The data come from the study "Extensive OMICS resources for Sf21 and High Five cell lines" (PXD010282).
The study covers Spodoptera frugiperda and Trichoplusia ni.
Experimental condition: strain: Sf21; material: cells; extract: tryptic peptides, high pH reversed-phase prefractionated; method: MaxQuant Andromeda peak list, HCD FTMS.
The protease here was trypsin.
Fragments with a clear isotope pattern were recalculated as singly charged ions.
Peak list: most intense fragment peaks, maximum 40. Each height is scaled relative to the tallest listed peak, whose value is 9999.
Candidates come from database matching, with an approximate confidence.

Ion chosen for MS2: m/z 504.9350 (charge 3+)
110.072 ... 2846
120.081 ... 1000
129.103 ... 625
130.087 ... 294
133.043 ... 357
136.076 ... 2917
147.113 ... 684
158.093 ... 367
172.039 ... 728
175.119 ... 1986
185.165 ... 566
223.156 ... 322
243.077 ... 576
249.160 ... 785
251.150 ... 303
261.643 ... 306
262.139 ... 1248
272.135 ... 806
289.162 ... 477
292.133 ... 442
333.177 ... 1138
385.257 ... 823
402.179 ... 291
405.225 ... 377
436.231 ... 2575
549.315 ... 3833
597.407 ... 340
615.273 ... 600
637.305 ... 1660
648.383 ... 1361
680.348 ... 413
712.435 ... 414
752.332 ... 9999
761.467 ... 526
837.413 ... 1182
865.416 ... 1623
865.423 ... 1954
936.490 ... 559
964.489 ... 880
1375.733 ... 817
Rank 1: HLRDDDLVIFNR
Reliability: 0.99
Theoretical neutral mass: 1511.7845 Da | Error: -0.9 ppm | Cleavages seen: 10 of 11 | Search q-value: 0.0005
Explained peaks: b(6) (752.33), y(4) (549.32), H immonium (110.07), y(3) (436.23), y(1) (175.12), b(5) (637.31), b(7) (865.42), y(5) (648.38), F immonium (120.08), b(8) (964.49), y(11) (1375.73), y(2)-NH3 (272.14), a(8) (936.49), y(6) (761.47), y(2) (289.16), y(1)-NH3 (158.09), a(2) (223.16), b(4)++ (261.64), b(2) (251.15)